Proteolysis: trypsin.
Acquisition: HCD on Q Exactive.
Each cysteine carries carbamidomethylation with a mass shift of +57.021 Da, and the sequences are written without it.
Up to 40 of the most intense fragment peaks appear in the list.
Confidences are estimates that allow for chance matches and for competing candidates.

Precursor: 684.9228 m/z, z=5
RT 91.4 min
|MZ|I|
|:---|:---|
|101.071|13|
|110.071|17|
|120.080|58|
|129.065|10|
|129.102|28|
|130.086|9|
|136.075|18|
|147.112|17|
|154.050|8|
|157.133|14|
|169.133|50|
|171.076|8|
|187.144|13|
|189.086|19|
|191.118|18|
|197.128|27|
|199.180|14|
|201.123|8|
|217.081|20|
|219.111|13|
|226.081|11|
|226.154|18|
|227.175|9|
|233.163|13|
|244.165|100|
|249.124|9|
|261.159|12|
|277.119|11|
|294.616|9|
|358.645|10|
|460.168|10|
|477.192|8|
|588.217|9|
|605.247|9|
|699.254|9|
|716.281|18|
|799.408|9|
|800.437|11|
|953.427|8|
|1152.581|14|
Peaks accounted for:
101.071: imm. Q
110.071: imm. H
120.080: imm. F
129.102: y1-H2O
130.086: y1-NH3
147.112: y1
169.133: int. PV-CO
189.086: a2
197.128: int. PV
217.081: b2
226.154: y2-H2O
233.163: int. IF-CO
244.165: y2
249.124: int. FE-CO
261.159: int. IF
277.119: int. FE
460.168: b4
699.254: b6-NH3
716.281: b6
953.427: y17++
Top hit: SEENQQPVIFETIATHCGHHIGTM(+15.99)TLNDPK, 0.60
Observed mass: 3419.578 Da